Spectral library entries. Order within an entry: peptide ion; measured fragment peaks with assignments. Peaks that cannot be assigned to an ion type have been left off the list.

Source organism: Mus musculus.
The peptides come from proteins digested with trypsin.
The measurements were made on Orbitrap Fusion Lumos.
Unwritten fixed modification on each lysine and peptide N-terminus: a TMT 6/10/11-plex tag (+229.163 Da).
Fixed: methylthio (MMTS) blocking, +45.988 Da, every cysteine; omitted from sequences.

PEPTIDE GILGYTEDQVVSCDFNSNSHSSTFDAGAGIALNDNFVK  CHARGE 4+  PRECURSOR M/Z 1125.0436
120.081	9	immonium F
136.076	4	immonium Y
143.118	6	internal LG-CO
157.133	6	internal IA-CO
171.113	4	internal LG
185.128	4	internal IA
227.066	5	internal ED-H2O
230.077	7	internal ND
230.170	26	whole tag
231.097	6	internal TE
242.150	7	internal AGI
244.093	13	internal DQ
245.077	4	internal ED
287.192	5	b1
346.124	15	internal TED
352.063	6	internal SCD
355.125	4	internal EDQ-H2O
372.281	8	a2
373.136	5	internal EDQ
376.276	100	y1
400.276	20	b2
414.199	4	internal ALND
474.183	7	internal TEDQ
475.344	60	y2
491.189	4	internal NDNF
513.360	30	b3
570.381	27	b4
622.413	36	y3
705.450	9	a5
719.429	5	y4-NH3
733.445	63	b5
736.455	40	y4
816.481	7	b6-H2O
834.492	34	b6
851.482	32	y5
948.499	15	y6-NH3
963.534	29	b7
965.525	65	y6
976.495	8	y17-NH3 2+
1061.584	8	y7-NH3
1078.559	29	b8
1078.616	18	y7
1132.622	11	y8-NH3
1149.646	38	y8
1178.624	6	a9
1206.620	38	b9
1305.688	21	b10
1319.752	4	y10
1404.758	15	b11
1481.626	4	b25-NH3 2+
Reliability: firm, 99%

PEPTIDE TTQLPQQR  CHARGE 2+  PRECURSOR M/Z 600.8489
158.092	12	y1-NH3
175.119	66	y1
230.170	94	whole tag
286.150	18	y2-NH3
303.223	16	a1
331.218	16	b1
354.177	17	internal PQQ
511.262	47	y4-NH3
528.289	33	y4
560.324	89	b3
591.844	22	precursor-H2O 2+
592.329	12	precursor-NH3 2+
641.374	15	y5
645.413	26	a4
673.408	100	b4
769.430	15	y6
870.478	53	y7
898.520	19	b6
1026.570	15	b7
Reliability: firm, 99%

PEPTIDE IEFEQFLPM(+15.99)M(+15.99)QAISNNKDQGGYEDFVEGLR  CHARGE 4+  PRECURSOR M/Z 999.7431
102.055	4	immonium E
120.081	38	immonium F
175.119	10	y1
230.170	20	whole tag
240.098	4	internal EQ-H2O
245.095	19	internal PM(+15.99)
258.108	4	internal EQ
315.259	4	a1
343.254	8	b1
345.224	16	y3
392.131	9	internal PM(+15.99)M(+15.99)
472.297	22	b2
474.267	4	y4
520.190	8	internal PM(+15.99)M(+15.99)Q
591.226	5	internal PM(+15.99)M(+15.99)QA
591.370	4	a3
619.366	23	b3
720.405	32	y6
748.408	37	b4
835.431	7	y7
848.472	15	a5
876.467	100	b5
964.477	5	y8
978.489	8	y15 2+
995.540	22	a6
1023.535	82	b6
1035.507	5	y16 2+
1079.024	17	y17 2+
1079.523	36	y17 2+ isotope
1108.624	7	a7
1127.547	5	y9
1135.568	7	y18 2+
1136.065	17	y18 2+ isotope
1136.619	41	b7
1171.085	7	y19 2+
1171.584	13	y19 2+ isotope
1241.580	8	y11
1352.617	7	y12-NH3
1369.638	11	y12
Reliability: firm, 99%

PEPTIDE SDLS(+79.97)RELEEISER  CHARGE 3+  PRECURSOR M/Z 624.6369
102.055	2	immonium E
158.092	1	y1-NH3
175.119	6	y1
230.170	7	whole tag
385.721	2	b5-H3PO4 2+
391.194	1	y3
432.229	9	b2
450.243	1	b6-H3PO4 2+
504.278	3	y4
571.307	2	b8-H3PO4 2+
591.977	100	precursor-H3PO4 3+
633.320	4	y5
635.827	6	b9-H3PO4 2+
671.851	15	y11-H3PO4 2+
692.369	3	b10-H3PO4 2+
729.364	1	y12-H3PO4 2+
735.885	2	b11-H3PO4 2+
762.362	3	y6
800.404	4	b12-H3PO4 2+
875.446	2	y7
1004.487	2	y8
Reliability: firm, 99%